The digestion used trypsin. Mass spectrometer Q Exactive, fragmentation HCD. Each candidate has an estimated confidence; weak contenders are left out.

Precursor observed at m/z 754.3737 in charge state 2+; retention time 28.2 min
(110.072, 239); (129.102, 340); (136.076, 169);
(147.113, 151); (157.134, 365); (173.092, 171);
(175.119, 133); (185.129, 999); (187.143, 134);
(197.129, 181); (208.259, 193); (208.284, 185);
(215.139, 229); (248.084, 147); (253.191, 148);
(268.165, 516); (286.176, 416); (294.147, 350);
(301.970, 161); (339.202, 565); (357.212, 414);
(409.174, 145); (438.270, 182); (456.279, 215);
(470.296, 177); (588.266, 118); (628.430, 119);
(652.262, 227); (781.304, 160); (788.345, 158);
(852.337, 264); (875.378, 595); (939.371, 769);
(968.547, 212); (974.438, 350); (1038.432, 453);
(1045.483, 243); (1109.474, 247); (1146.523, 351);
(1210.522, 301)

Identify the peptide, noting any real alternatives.
- LAITAVSAENEDM[Oxidation]K: confident, 99%

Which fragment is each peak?
129.10 [y1-H2O], 147.11 [y1], 157.13 [a2], 173.09 [int TA], 185.13 [b2], 187.14 [int IT-CO], 197.13 [int IT-H2O], 215.14 [int IT], 268.17 [int AIT-H2O], 286.18 [int AIT], 294.15 [y2], 357.21 [int AITA], 409.17 [y3], 470.30 [b5], 652.26 [y5], 781.30 [y6], 788.35 [y7-CH4SO], 852.34 [y7], 939.37 [y8], 974.44 [y9-CH4SO], 1038.43 [y9], 1045.48 [y10-CH4SO], 1109.47 [y10], 1146.52 [y11-CH4SO], 1210.52 [y11]

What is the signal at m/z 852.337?
Assignment for m/z 852.337: y7, i.e. the last 7 residues (AENEDMK), charge 1+.

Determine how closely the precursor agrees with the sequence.
Error +6.1 ppm vs. calculated m/z 754.3691.

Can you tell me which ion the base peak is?
Ion b2 is the peak at m/z 185.129: the first 2 residues (LA), charge 1+.

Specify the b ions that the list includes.
b2 and b5.